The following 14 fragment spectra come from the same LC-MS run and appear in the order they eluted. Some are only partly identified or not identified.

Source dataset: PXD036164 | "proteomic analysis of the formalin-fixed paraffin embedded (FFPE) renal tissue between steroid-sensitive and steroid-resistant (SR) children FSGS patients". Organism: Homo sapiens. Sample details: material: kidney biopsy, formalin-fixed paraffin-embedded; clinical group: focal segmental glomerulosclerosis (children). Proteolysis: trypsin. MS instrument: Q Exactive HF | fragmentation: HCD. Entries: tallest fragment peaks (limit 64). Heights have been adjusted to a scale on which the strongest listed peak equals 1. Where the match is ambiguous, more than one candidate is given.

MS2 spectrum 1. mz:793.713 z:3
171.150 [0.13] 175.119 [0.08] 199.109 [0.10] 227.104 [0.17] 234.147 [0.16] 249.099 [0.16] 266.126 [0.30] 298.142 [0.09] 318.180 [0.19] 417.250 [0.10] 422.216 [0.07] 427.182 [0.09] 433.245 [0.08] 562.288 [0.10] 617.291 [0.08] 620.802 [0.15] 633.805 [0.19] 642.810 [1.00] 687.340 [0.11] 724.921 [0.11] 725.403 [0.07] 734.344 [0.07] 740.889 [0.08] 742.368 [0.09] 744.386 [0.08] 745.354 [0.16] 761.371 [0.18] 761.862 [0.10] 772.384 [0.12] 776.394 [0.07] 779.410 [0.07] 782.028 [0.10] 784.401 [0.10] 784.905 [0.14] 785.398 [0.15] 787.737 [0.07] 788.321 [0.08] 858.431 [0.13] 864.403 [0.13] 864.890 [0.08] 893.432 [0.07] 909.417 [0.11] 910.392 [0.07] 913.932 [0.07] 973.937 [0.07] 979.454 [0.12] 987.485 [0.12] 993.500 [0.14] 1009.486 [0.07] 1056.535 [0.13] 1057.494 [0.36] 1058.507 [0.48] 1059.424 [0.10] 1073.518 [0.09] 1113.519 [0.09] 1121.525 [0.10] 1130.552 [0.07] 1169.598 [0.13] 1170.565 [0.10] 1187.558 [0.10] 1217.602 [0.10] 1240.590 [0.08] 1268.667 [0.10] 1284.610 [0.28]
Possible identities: not identified

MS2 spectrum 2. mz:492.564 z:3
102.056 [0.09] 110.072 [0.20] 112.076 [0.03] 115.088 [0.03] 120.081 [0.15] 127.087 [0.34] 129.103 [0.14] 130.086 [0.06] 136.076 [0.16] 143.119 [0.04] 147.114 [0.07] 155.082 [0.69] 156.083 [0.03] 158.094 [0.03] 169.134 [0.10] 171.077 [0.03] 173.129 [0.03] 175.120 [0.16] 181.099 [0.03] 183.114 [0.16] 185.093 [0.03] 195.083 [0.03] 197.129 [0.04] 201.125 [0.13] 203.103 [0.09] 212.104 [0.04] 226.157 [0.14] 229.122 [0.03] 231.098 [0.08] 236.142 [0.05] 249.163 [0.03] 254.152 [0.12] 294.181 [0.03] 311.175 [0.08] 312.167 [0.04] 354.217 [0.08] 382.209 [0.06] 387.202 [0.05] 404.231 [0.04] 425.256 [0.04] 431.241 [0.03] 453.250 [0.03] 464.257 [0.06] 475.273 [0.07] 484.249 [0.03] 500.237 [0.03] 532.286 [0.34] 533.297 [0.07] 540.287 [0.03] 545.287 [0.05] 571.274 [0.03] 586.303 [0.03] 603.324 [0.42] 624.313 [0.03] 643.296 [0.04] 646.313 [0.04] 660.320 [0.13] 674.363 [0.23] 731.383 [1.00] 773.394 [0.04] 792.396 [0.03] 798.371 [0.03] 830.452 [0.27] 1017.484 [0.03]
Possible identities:
1. EVTEEDLN[Deamidated]NHFK (confidence 95%)
Mods: deamidation on N8 | Share of listed intensity explained: 19%
Ion assignments:
ion	m/z
y1	147.114
y2	294.181
y3	431.241
y4	545.287
y5	660.320
y6	773.394
y6++	387.202
y8	1017.484
b2	229.122
y1-H2O	129.103
y1-NH3	130.086
y5-NH3	643.296
y8-H2O++	500.237
b7-H2O	798.371
a1	102.056
a2	201.125
H immonium	110.072
F immonium	120.081

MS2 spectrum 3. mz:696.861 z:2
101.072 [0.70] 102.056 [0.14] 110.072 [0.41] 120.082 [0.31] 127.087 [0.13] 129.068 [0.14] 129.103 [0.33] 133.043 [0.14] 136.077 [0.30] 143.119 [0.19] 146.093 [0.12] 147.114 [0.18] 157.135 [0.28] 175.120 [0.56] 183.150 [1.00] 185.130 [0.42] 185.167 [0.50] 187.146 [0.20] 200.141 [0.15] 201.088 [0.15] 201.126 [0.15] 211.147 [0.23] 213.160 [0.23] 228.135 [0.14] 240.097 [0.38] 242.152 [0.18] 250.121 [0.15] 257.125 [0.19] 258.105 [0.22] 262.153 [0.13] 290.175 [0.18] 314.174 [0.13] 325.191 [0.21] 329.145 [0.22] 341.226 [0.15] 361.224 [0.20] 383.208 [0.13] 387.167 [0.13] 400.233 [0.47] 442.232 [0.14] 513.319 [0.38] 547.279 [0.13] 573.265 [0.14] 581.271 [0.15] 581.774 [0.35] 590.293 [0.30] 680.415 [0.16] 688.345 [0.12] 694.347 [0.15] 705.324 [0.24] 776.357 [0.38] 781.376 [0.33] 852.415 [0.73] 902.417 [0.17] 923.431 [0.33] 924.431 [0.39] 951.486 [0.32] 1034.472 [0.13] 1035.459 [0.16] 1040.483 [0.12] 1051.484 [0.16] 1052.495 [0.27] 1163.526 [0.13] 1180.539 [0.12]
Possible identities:
1. IAEQVASFQEE[Methyl]K (confidence 85%)
Mods: methylation on E11 | Share of listed intensity explained: 28%
Ion assignments:
ion	m/z
y1	147.114
y2	290.175
y4	547.279
y5	694.347
y6	781.376
y7	852.415
y8	951.486
b2	185.130
b3	314.174
b4	442.232
y1-H2O	129.103
a2	157.135
precursor-NH3++	688.345
Q immonium	101.072
E immonium	102.056
F immonium	120.082

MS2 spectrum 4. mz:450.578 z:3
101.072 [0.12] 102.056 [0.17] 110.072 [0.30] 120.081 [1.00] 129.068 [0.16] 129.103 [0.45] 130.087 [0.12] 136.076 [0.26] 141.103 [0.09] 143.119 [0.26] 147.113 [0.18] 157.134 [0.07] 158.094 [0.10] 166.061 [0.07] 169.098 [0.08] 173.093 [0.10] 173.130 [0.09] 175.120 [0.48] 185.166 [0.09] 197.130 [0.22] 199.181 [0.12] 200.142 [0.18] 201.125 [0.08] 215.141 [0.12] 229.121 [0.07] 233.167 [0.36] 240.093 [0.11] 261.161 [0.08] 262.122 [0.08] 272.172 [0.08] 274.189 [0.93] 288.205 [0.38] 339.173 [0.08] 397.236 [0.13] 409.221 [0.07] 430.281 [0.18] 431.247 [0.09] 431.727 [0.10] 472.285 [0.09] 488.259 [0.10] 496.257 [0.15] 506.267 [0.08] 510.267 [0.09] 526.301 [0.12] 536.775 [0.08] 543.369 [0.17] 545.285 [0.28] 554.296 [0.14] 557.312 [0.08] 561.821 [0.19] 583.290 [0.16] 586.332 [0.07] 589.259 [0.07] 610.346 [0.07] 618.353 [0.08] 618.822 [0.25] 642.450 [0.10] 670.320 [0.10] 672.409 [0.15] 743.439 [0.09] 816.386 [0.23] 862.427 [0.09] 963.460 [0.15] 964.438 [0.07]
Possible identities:
1. LFNLSK[Methyl]EDDVR (confidence 45%)
2. LFNLSKE[Methyl]DDVR (confidence 15%)
3. LFNLSKED[Methyl]DVR (confidence 15%)
4. LFNLSKEDD[Methyl]VR (confidence 15%)
Same sequence; the site is what is uncertain.
Ion assignments under the best match:
ion	m/z
y1	175.120
y2	274.189
y7	862.427
y8++	488.259
y9++	545.285
y10++	618.822
b2	261.161
y1-NH3	158.094
y9-NH3++	536.775
b5-H2O	557.312
a2	233.167
E immonium	102.056
F immonium	120.081

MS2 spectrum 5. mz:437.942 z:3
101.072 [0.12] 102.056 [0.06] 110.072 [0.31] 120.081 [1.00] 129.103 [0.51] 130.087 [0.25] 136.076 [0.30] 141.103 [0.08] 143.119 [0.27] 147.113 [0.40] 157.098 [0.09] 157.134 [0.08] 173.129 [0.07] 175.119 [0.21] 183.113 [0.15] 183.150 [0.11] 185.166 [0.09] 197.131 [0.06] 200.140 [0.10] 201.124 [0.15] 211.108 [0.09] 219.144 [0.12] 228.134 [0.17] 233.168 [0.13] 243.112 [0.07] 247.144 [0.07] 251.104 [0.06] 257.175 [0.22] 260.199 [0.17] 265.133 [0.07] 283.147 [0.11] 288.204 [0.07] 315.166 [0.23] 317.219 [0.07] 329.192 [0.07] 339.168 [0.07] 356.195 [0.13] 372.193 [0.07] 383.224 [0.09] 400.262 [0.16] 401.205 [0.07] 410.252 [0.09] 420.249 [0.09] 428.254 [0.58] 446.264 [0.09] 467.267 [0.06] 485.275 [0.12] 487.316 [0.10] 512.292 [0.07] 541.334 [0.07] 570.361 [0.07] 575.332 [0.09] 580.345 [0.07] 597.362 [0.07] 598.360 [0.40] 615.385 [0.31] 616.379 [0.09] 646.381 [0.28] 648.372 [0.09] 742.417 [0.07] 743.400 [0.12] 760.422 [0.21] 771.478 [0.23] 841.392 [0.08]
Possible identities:
1. GK[Methyl]DLIGVQNLLK (confidence 85%)
Mods: methylation on K2 | Share of listed intensity explained: 38%
Ion assignments:
ion	m/z
y1	147.113
y2	260.199
y4	487.316
y5	615.385
y7	771.478
b2	200.140
b3	315.166
b4	428.254
b5	541.334
b6	598.360
y1-H2O	129.103
y1-NH3	130.087
b2-NH3	183.113
b6-H2O	580.345
a6	570.361
QNL internal	356.195
Q immonium	101.072

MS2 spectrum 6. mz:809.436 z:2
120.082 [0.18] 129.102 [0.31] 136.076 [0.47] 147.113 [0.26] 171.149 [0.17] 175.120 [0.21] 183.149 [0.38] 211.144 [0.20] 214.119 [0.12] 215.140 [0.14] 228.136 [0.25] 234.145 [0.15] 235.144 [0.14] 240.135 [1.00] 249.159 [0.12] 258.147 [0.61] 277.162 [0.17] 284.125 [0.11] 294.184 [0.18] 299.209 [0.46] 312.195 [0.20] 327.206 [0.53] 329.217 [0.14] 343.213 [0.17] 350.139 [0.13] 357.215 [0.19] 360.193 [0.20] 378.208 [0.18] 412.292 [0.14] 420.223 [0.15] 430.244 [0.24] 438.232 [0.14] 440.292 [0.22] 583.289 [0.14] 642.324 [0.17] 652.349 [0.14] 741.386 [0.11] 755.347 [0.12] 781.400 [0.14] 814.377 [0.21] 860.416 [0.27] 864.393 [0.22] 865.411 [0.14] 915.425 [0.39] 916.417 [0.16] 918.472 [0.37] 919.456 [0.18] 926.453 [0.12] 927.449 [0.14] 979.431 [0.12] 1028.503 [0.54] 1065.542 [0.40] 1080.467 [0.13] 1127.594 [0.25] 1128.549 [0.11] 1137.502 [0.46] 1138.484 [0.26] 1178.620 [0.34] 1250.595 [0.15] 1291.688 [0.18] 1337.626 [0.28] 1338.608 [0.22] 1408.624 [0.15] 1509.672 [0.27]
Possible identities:
1. LYTLVLTD[Carbamidomethyl]PDAPSR (confidence 70%)
Ion assignments:
ion	m/z
y1	175.120
y4	430.244
y6	642.324
y7	814.377
y8	915.425
y9	1028.503
y10	1127.594
b3	378.208
b3-H2O	360.193
a2	249.159
Y immonium	136.076

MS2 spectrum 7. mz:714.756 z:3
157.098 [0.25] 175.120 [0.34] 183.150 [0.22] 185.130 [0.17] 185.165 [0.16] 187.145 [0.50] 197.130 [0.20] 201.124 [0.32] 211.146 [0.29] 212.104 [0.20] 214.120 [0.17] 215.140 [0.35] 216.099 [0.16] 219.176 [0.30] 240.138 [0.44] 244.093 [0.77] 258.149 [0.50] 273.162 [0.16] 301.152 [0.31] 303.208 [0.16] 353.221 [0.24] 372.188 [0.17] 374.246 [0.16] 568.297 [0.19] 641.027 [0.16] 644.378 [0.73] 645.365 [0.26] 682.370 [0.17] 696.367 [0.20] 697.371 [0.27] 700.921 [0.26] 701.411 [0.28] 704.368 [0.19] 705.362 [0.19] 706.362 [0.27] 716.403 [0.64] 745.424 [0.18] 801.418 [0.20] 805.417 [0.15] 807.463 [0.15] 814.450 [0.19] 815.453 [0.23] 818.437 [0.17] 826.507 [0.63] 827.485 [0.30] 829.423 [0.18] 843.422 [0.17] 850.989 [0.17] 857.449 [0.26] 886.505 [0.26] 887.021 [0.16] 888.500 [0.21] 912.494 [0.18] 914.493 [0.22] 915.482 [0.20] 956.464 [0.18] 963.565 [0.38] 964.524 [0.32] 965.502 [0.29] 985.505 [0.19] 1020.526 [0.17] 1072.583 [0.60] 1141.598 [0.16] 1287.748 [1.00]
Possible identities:
1. GVTIASGGVLPNIHPELLAK[Formyl]K (confidence 65%)
2. GVTIASGGVLPNIHPELLAKK[Formyl] (confidence 20%)
Same sequence; the site is what is uncertain.
Ion assignments under the best match:
ion	m/z
y2	303.208
y3	374.246
y7	826.507
y8	963.565
y11	1287.748
y11++	644.378
y12++	700.921
y15++	807.463
y16++	850.989
y17++	886.505
b2	157.098
b3	258.149
b3-H2O	240.138
b4-H2O	353.221
GGV internal	214.120
ASG internal	216.099
SGGV internal	301.152

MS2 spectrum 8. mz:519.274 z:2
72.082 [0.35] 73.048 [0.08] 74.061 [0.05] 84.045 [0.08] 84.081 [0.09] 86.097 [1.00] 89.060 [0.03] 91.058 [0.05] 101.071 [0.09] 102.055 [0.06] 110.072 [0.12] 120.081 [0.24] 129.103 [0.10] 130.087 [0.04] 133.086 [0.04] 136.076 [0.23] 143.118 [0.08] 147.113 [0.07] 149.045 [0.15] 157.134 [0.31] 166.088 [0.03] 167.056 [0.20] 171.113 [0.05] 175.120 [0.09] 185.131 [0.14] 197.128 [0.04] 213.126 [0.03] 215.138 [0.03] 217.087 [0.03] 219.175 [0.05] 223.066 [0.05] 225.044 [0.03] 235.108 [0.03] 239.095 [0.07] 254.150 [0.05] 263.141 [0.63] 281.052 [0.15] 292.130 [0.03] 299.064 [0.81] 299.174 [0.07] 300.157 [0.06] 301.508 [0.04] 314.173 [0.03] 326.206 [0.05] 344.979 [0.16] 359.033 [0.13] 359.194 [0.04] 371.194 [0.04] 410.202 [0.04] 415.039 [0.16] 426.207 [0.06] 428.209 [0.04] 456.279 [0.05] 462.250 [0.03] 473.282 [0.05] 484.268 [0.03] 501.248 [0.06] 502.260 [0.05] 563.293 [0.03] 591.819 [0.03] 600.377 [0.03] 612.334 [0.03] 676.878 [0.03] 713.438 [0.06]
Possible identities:
1. ALEGLQYPF (confidence 99%)
Mods: none | Share of listed intensity explained: 43%
Ion assignments:
ion	m/z
y1	166.088
y2	263.141
y3	426.207
b2	185.131
b3	314.173
b4	371.194
b6	612.334
a2	157.134
GLQ internal	299.174
LEG internal	300.157
E-H2O immonium	84.045
L/I immonium	86.097
Q immonium	101.071
E immonium	102.055
F immonium	120.081
Y immonium	136.076

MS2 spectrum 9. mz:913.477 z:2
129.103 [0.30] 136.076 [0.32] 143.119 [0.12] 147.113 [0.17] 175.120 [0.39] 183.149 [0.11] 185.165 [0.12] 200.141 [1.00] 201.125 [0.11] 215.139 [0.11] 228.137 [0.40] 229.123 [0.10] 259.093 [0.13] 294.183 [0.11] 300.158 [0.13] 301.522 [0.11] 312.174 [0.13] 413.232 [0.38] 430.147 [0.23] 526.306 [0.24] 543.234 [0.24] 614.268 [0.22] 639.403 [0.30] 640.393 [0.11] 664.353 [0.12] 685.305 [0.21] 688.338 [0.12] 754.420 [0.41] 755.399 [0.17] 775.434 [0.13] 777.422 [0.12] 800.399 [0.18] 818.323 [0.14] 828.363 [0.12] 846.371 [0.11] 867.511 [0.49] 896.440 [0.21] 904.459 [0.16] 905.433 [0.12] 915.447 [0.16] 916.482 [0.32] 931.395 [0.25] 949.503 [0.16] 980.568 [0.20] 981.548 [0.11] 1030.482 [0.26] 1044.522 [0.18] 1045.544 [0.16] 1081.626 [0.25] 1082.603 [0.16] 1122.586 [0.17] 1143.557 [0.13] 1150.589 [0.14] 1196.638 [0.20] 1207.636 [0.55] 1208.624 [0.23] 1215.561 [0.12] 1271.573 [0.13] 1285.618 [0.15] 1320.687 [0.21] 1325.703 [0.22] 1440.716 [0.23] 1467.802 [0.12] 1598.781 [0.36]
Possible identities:
1. [Carbamidomethyl]-GLGTDEDTIIDIITHR (confidence 70%)
Ion assignments:
ion	m/z
y1	175.120
y2	312.174
y3	413.232
y4	526.306
y5	639.403
y6	754.420
y7	867.511
y9	1081.626
y11	1325.703
y12	1440.716
y14	1598.781
b2	228.137
a2	200.141
precursor-H2O++	904.459

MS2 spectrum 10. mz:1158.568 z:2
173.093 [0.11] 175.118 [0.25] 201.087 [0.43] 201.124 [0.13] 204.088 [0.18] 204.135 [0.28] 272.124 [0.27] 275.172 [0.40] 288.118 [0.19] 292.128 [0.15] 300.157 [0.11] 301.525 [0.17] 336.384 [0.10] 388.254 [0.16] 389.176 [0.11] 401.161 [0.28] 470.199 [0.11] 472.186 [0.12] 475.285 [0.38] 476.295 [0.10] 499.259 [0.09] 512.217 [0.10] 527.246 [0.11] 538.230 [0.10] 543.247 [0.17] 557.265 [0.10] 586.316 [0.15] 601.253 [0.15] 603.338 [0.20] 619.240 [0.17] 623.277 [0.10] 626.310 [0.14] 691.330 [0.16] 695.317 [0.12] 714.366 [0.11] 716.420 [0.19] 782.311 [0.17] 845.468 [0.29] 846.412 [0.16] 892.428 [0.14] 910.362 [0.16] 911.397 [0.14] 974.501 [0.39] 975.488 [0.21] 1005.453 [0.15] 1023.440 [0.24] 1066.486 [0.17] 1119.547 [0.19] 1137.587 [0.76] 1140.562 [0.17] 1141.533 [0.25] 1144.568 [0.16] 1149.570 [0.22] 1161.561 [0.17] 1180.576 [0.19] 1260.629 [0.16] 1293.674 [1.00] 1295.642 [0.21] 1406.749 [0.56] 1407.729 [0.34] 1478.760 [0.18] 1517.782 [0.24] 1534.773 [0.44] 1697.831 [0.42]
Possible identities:
1. AEAEAWYQ[Deamidated]TKYEELQVTAGK (confidence 75%)
2. AEAEAWYQTKYEELQVTAGK selected as M+1 (confidence 10%)
The 1 Da shift has two readings: isotope or deamidation.
Ion assignments under the best match:
ion	m/z
y2	204.135
y3	275.172
y5	475.285
y6	603.338
y7	716.420
y8	845.468
y9	974.501
y10	1137.587
b2	201.087
b3	272.124
b4	401.161
y6-NH3	586.316
y10-H2O	1119.547
y13-NH3	1478.760
a2	173.093
precursor-H2O++	1149.570

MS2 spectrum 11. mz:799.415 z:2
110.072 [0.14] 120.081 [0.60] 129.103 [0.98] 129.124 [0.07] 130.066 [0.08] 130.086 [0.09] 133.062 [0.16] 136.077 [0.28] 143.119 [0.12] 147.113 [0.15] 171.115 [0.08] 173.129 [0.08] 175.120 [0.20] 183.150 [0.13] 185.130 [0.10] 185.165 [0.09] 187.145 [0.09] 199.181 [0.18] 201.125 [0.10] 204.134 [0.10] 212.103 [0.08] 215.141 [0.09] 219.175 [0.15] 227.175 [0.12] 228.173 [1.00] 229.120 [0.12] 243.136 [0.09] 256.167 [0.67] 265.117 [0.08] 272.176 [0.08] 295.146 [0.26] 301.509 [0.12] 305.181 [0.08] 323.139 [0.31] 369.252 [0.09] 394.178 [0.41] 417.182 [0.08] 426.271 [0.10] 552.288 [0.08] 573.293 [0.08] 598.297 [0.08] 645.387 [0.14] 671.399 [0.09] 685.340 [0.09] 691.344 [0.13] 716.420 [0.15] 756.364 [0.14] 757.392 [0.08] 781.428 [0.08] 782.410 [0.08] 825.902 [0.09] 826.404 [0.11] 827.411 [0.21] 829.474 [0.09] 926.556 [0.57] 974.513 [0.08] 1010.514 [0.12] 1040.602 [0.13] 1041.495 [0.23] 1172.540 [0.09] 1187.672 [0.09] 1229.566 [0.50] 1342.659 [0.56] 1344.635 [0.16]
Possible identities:
1. [Carbamidomethyl]-VVIGMDVAASEFFR (confidence 65%)
Ion assignments:
ion	m/z
y1	175.120
y4	598.297
y5	685.340
y6	756.364
y7	827.411
y9	1041.495
y10	1172.540
y11	1229.566
y12	1342.659
b2	256.167
b3	369.252
b4	426.271
a1	129.103
a2	228.173
IG-CO internal	143.119
IG internal	171.115
FF internal	295.146
IGMD internal	417.182
F immonium	120.081

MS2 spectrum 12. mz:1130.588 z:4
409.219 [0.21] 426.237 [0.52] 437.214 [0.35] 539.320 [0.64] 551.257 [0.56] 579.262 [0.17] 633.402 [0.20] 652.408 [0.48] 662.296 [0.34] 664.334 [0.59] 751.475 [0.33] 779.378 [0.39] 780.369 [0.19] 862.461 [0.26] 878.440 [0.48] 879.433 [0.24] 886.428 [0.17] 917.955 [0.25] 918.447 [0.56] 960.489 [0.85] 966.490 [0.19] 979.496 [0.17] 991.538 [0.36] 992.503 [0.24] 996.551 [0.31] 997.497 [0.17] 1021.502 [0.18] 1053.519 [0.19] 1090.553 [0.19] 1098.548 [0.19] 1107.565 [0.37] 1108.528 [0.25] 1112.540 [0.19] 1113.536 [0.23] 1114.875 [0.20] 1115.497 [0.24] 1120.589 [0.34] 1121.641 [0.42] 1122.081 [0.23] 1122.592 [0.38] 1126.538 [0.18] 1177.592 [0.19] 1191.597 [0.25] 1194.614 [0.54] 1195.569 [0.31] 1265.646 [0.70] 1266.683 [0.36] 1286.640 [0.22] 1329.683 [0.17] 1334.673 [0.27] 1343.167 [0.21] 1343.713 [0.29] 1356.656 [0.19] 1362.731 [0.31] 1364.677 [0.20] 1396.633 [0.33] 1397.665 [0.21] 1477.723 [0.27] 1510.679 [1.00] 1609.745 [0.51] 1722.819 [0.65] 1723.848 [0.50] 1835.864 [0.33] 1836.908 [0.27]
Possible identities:
1. LGEHNIDVLE[Methyl]GNE[Methyl]QFINAAKIITHPNFNGNTLDNDIM[Oxidation]LIK (confidence 15%)
2. LGEHNIDVLE[Methyl]GNEQFINAAK[Methyl]IITHPNFNGNTLDNDIM[Oxidation]LIK (confidence 10%)
3. LGEHNIDVLEGNE[Methyl]QFINAAK[Methyl]IITHPNFNGNTLDNDIM[Oxidation]LIK (confidence 5%)
Same sequence; the site is what is uncertain.
Ion assignments under the best match:
ion	m/z
y5	633.402
y7	862.461
y16++	917.955
b4	437.214
b5	551.257
b6	664.334
b7	779.378
b8	878.440
b9	991.538
b11	1191.597
b15	1723.848
b16	1836.908
y8-NH3	960.489
b14-NH3++	780.369
b23-H2O++	1265.646
b24-NH3++	1334.673
a4	409.219

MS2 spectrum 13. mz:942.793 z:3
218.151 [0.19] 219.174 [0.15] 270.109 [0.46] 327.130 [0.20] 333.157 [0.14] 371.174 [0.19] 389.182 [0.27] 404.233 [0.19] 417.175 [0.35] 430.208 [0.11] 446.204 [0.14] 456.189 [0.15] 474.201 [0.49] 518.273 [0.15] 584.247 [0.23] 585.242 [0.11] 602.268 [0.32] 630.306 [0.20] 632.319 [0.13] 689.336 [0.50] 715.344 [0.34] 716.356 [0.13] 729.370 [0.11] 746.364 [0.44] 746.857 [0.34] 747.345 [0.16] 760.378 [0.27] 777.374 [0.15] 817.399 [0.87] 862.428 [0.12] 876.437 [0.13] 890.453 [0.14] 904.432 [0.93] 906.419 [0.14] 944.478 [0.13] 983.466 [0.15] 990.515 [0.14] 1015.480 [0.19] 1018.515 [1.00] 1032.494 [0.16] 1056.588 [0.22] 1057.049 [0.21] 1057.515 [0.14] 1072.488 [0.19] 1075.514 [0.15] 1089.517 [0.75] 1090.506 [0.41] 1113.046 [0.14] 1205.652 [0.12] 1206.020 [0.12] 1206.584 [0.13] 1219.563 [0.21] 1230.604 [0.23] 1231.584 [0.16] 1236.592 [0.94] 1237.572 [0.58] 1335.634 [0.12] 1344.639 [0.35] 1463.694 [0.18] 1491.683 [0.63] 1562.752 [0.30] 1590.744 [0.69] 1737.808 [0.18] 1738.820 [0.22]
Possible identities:
1. [Formyl]-SGPFGQIFRPDNFVFGQSGAGNNWAK (confidence 90%)
Mods: formylation on the N-terminus | Share of listed intensity explained: 71%
Ion assignments:
ion	m/z
y2	218.151
y3	404.233
y4	518.273
y5	632.319
y6	689.336
y7	760.378
y8	817.399
y9	904.432
y10	1032.494
y11	1089.517
y12	1236.592
y13	1335.634
y20++	1113.046
b3	270.109
b4	417.175
b5	474.201
b6	602.268
b7	715.344
b9	1018.515
b11	1230.604
b12	1344.639
b13	1491.683
b13++	746.364
b14	1590.744
b15	1737.808
y11-NH3	1072.488
y12-NH3	1219.563
b5-H2O	456.189
b6-H2O	584.247
a4	389.182
a5	446.204
a9	990.515
PDN internal	327.130
FGQ internal	333.157
PFGQ internal	430.208
b15 iso1	1738.820

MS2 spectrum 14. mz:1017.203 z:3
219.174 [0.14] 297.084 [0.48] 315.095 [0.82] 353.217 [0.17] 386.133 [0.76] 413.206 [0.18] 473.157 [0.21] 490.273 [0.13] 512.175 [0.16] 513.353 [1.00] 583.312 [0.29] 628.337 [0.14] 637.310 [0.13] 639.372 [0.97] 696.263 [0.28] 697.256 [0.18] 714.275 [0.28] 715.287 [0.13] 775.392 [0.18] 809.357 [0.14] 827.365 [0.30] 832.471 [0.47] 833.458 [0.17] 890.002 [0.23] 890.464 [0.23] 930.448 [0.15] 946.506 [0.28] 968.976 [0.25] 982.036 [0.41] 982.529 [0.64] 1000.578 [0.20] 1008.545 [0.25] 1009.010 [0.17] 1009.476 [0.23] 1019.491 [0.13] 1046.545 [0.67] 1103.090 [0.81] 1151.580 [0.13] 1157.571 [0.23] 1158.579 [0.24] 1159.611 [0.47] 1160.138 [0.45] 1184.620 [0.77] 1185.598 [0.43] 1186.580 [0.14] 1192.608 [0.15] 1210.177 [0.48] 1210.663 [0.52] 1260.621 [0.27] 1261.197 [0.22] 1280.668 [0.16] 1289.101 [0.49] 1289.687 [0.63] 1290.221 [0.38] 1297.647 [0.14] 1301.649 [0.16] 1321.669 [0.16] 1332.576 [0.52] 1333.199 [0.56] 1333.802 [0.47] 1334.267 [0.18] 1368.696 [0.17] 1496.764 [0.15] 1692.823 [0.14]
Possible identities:
1. [Formyl]-DGNASGTTLLEALDC[Carbamidomethyl]ILPPTRPTDKPLR (confidence 40%)
Ion assignments:
ion	m/z
y4	513.353
y11++	639.372
y14++	832.471
y17++	982.036
y21++	1210.177
b3	315.095
b4	386.133
b5	473.157
b3-H2O	297.084
b6-H2O	512.175
b8-H2O	714.275
b9-H2O	827.365
b24-NH3++	1260.621